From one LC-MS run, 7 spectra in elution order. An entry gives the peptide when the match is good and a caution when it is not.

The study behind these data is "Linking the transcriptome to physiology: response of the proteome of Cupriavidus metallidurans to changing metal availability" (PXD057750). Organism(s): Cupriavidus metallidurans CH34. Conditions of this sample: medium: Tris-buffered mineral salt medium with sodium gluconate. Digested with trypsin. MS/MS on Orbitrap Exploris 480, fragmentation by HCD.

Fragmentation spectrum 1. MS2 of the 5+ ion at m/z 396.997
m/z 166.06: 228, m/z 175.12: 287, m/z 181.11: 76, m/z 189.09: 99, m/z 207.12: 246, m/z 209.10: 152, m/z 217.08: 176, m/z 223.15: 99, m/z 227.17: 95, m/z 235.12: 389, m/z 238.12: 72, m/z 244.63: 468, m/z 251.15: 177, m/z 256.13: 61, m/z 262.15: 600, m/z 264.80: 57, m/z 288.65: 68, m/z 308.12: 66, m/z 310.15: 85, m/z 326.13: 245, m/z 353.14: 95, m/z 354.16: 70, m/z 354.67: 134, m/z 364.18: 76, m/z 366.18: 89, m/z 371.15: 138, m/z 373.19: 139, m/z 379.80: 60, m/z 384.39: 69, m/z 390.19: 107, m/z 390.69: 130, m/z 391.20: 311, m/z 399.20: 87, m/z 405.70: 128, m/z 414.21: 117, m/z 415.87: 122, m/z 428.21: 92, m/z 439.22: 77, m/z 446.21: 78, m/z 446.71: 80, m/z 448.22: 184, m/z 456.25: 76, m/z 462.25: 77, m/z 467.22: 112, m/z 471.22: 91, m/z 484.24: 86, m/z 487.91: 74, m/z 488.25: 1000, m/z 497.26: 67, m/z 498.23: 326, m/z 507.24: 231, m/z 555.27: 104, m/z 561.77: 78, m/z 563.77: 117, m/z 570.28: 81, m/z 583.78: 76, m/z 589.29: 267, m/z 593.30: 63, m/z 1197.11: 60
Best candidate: [Carbamidomethyl]-PTDIHPHLSEAHTPESR, probability 75%
Fragment annotation:
175.12,y1
181.11,AH-CO internal
189.09,TD-CO internal
207.12,HP-CO internal
209.10,AH internal
217.08,TD internal
223.15,IH-CO internal
235.12,HP internal
238.12,b2-H2O
244.63,y4 2+
251.15,IH internal
256.13,b2
262.15,y2
310.15,AHT internal
353.14,b3-H2O
354.67,y6-H2O 2+
366.18,y16 5+
371.15,b3
373.19,y3-H2O
390.19,y7-H2O 2+
390.69,y7-NH3 2+
391.20,y3
399.20,y7 2+
428.21,b7 2+
467.22,TDIH internal
471.22,y4-NH3
484.24,b4
488.25,y4
498.23,y9-H2O 2+
507.24,y9 2+
555.27,y10-NH3 2+
563.77,y10 2+
583.78,b10-H2O 2+
589.29,y5

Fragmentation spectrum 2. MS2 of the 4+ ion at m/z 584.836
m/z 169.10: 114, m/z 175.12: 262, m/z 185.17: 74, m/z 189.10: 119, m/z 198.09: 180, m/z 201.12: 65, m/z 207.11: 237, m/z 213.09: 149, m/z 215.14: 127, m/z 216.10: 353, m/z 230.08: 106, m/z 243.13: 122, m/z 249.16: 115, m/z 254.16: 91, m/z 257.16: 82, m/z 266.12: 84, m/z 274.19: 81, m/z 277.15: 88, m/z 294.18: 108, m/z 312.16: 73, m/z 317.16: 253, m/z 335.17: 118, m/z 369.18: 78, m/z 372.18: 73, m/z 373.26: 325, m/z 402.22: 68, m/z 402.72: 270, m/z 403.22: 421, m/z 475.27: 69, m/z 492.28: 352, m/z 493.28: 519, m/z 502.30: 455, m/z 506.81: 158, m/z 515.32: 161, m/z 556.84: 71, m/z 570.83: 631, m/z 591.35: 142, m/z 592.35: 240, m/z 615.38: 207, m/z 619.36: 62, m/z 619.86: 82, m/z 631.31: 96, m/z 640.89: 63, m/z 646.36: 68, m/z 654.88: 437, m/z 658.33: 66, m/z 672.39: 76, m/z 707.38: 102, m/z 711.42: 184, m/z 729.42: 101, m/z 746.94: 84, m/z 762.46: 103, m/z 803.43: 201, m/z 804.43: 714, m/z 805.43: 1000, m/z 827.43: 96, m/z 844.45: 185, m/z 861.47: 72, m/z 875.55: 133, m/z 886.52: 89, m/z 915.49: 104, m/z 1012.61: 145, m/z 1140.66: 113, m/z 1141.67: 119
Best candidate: PRPIQAVIHQPALAN[Deamidated]NLEVVR, probability 80% / PRPIQAVIHQPALANN[Deamidated]LEVVR, probability 15%
The fragments leave the site open.
Source protein: Alanine racemase (alr, Q1LNJ3)
Fragment annotation for the first candidate:
175.12,y1
254.16,b2
257.16,y2-NH3
274.19,y2
373.26,y3
502.30,y4
506.81,b9 2+
570.83,b10 2+
592.35,b5
615.38,y5
619.36,b11 2+
619.86,b11 2+ isotope
646.36,b6-NH3
654.88,b12 2+
711.42,b13 2+
729.42,y6
746.94,b14 2+
762.46,b7
827.43,y7-NH3
844.45,y7
861.47,b16 2+
875.55,b8
915.49,y8
1012.61,b9
1140.66,b10
1141.67,b10 isotope

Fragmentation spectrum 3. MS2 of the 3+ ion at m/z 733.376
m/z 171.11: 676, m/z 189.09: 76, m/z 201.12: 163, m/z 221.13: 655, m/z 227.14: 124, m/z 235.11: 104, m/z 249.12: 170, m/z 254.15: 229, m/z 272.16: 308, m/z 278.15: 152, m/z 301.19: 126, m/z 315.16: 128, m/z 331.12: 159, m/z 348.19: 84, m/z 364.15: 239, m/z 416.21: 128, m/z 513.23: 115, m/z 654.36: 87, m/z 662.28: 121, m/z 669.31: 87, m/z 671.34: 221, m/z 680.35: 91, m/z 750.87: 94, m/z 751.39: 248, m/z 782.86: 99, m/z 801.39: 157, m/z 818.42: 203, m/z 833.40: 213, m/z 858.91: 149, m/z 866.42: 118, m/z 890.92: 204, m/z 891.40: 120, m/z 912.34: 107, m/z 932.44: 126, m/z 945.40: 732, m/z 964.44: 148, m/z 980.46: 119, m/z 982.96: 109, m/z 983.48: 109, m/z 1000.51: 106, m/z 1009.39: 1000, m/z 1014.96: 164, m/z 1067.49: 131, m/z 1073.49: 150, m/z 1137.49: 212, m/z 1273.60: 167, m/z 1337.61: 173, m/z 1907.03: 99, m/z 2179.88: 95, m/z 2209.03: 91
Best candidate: KAGSQAQFVTLSNN[Deamidated]AADSFIK, probability 85%
Intensity explained: 15% | Backbone bonds with an ion: 7 of 20 | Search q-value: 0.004 | Source protein: Branched-chain amino acid ABC transporter, periplasmic component (Rmet_5877, Q1LAU0)
Fragment annotation:
671.34,b7
680.35,y6
750.87,b15-H2O 2+
751.39,y7
801.39,b8-NH3
818.42,b8
866.42,y8
980.46,y9
1000.51,b10-H2O
1067.49,y10

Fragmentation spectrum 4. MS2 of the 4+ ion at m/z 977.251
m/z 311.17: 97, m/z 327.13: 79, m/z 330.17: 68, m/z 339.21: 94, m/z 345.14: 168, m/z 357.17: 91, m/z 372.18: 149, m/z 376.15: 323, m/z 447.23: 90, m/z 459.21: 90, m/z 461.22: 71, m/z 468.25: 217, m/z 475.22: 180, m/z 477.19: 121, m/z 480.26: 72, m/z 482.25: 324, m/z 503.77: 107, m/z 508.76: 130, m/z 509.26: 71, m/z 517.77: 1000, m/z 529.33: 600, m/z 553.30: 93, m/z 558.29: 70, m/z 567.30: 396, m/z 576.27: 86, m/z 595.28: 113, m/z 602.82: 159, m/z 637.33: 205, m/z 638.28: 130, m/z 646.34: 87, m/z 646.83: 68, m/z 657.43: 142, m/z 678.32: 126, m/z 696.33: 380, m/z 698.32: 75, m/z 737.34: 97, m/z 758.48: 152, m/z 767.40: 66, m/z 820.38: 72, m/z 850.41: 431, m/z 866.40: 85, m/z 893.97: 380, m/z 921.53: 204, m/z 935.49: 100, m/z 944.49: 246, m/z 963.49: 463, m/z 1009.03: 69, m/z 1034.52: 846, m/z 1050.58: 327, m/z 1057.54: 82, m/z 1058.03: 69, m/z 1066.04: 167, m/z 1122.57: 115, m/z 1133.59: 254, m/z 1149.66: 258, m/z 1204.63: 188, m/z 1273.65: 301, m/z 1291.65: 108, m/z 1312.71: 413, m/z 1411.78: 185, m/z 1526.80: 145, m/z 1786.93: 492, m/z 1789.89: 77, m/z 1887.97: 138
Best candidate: LTGHADTPGIAVASIEELN[Deamidated]QTPYDVYVEYTKPTIAK, probability 70% / LTGHADTPGIAVASIEELNQ[Deamidated]TPYDVYVEYTKPTIAK, probability 15% / LTGHADTPGIAVASIEELNQTPYDVYVEYTKPTIAK at M+1, probability 5%
A deamidated peptide is hard to tell from a heavier isotope of the unmodified one.
Source protein: 4-hydroxy-tetrahydrodipicolinate reductase (Rmet_3210, Q1LIE4)
Fragment annotation for the first candidate:
327.13,N[Deamidated]QT-H2O internal
330.17,SIE internal
339.21,PGIA internal
345.14,N[Deamidated]QT internal
372.18,IEE internal
376.15,PYD internal
459.21,SIEE internal
475.22,PYDV internal
477.19,TPYD internal
480.26,b5
482.25,b10 2+
508.76,b11-H2O 2+
517.77,b11 2+
529.33,y5
558.29,b12-H2O 2+
567.30,b12 2+
595.28,b6
602.82,b13 2+
637.33,b14-H2O 2+
646.34,b14 2+
657.43,y6
678.32,b7-H2O
696.33,b7
758.48,y7
767.40,b16 2+
850.41,b9
893.97,y15 2+
921.53,y8
935.49,y16-H2O 2+
944.49,y16 2+
963.49,b10
1034.52,b11
1050.58,y9
1066.04,y18 2+
1122.57,y19 2+
1133.59,b12
1149.66,y10
1204.63,b13
1273.65,b14-H2O
1291.65,b14
1312.71,y11
1411.78,y12
1526.80,y13
1786.93,y15
1887.97,y16

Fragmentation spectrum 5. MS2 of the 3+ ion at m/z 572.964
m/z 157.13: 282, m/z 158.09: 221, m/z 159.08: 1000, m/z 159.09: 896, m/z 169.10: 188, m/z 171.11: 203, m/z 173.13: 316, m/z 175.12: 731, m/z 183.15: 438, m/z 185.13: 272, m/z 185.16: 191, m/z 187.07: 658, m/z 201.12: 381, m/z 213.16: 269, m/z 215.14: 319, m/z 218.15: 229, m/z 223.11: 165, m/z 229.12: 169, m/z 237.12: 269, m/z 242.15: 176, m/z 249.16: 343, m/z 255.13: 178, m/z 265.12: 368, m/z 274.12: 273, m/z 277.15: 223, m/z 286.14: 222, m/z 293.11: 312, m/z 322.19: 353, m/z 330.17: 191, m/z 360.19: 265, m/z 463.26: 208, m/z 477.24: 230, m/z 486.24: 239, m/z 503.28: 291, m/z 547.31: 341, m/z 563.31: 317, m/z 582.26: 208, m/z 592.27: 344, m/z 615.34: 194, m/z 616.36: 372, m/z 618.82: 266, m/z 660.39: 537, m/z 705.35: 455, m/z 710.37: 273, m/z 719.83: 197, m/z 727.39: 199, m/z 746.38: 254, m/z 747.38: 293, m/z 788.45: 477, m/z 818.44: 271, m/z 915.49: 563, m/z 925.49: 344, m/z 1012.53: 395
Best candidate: N[Deamidated]ALYELSHQILQMR, probability 95%
Intensity explained: 39% | Backbone bonds with an ion: 8 of 13 | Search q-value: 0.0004 | Source protein: Carboxypeptidase G2 (CPDG2) (Rmet_0024, Q1LSG6)
Fragment annotation:
158.09,y1-NH3
159.08,a2
175.12,y1
187.07,b2
322.19,y5-NH3 2+
330.17,ELS internal
463.26,y7 2+
547.31,y4
563.31,y9 2+
592.27,b5
618.82,y10-H2O 2+
660.39,y5
705.35,b6
788.45,y6
925.49,y7
1012.53,y8

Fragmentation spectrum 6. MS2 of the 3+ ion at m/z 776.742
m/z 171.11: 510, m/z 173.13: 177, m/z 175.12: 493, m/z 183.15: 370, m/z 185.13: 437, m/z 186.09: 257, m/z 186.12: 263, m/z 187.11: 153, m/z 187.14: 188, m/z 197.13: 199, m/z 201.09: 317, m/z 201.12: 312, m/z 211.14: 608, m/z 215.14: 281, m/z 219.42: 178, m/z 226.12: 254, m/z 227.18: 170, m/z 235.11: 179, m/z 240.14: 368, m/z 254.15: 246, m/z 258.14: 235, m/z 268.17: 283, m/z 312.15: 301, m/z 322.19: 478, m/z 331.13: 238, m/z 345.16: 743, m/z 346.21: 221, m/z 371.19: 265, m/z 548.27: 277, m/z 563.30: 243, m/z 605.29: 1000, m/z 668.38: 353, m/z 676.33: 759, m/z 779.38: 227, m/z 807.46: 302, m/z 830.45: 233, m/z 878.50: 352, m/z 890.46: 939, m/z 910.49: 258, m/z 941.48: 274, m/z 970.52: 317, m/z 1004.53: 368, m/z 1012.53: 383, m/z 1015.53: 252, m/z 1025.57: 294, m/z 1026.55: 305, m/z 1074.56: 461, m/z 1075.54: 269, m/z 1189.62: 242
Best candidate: ALC[Carbamidomethyl]PLLTDGAIEALLTAGSDAQK, probability 90%
Intensity explained: 35% | Backbone bonds with an ion: 10 of 22 | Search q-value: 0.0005 | Source protein: 3-methylmercaptopropionyl-CoA dehydrogenase (Rmet_0739, Q1LQF1)
Fragment annotation:
185.13,b2
258.14,y2-NH3
331.13,AGSD internal
345.16,b3
346.21,y3
548.27,y5
605.29,y6
668.38,b6
676.33,y7
890.46,y9
941.48,b9
1012.53,b10

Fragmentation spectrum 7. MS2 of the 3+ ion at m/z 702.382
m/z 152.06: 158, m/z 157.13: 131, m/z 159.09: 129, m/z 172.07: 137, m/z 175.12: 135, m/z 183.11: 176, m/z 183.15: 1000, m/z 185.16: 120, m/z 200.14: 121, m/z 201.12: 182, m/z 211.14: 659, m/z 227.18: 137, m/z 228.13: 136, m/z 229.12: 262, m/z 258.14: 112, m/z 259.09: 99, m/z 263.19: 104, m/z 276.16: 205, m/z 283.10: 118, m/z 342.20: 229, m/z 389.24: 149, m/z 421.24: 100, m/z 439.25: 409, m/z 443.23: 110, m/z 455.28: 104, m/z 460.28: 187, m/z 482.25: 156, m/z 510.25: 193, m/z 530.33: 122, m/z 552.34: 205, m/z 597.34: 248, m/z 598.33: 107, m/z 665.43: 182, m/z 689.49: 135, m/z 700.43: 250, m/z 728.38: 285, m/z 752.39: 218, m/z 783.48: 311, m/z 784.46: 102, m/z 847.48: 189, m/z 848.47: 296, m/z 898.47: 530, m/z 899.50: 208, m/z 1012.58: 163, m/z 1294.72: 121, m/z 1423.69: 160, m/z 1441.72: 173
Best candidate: PLLDLIEEGNLGLMHAIEK, probability 99%
Intensity explained: 59% | Backbone bonds with an ion: 11 of 18 | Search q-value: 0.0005 | Source protein: RNA polymerase sigma factor RpoS (rpoS, Q1LLI2)
Fragment annotation:
172.07,GN internal
183.15,a2
200.14,NL-CO internal
201.12,LD-CO internal
211.14,b2
227.18,LL internal
228.13,NL internal
229.12,LD internal
258.14,y2-H2O
259.09,EE internal
276.16,y2
342.20,LLD internal
389.24,y3
421.24,y7 2+
439.25,b4
460.28,y4
552.34,b5
597.34,y5
665.43,b6
728.38,y6
898.47,y8
1423.69,y13-NH3